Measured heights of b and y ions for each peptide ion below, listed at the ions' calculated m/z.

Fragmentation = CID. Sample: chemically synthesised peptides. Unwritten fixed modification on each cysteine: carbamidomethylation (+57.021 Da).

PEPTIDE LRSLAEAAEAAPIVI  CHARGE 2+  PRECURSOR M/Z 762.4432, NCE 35
231.1703 3 y2
357.2245 2 b3
441.3072 33 y4
470.3085 2 b4
506.7747 3 b10++
512.3442 10 y5
541.3456 3 b5
542.2933 5 b11++
583.3813 5 y6
590.8196 7 b12++
647.3617 19 b13++
670.3882 6 b6
696.8959 37 b14++
705.9012 100 y14++
712.4240 6 y7
741.4254 6 b7
783.4611 2 y8
812.4625 8 b8
854.4982 2 y9
941.5051 10 b9
983.5408 2 y10
1012.5422 21 b10
1054.5779 1 y11
1083.5793 75 b11
1167.6620 1 y12
1293.7162 9 b13

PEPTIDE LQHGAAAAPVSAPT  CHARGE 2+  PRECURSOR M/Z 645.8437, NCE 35
217.1183 33 y2
288.1554 3 y3
375.1874 3 y4
409.2194 1 b9++
458.7536 1 b10++
474.2558 2 y5
502.2696 8 b11++
507.2674 4 b5
537.7881 16 b12++
571.3086 33 y6
578.3045 4 b6
586.3146 13 b13++
713.3828 1 y8
720.3787 39 b8
916.4999 19 b10
1003.5320 7 b11
1074.5691 100 b12

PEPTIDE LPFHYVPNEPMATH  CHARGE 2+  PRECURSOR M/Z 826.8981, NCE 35
257.1244 2 y2
328.1616 3 y3
400.1738 3 y7++
448.7002 4 y8++
495.2714 8 b4
556.2548 31 y5
597.8007 2 b10++
648.2955 26 y11++
658.3348 19 b5
663.3210 1 b11++
685.2974 2 y6
698.8395 3 b12++
721.8297 17 y12++
749.3634 6 b13++
757.4032 82 b6
770.3561 19 y13++
799.3403 5 y7
854.4559 2 b7
896.3931 100 y8
968.4988 2 b8
995.4615 31 y9
1097.5415 28 b9
1158.5248 27 y10
1295.5837 8 y11
1325.6348 5 b11
1396.6719 9 b12
1442.6521 3 y12
1497.7195 18 b13

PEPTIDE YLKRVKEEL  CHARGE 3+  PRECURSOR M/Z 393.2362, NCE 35
132.1019 7 y1
259.6447 1 y4++
277.1547 7 b2
281.1790 1 b4++
330.7132 1 b5++
394.7607 2 b6++
451.2769 100 y7++
459.2820 6 b7++
507.8189 67 y8++
523.8033 98 b8++
617.3505 1 y5
788.5141 2 b6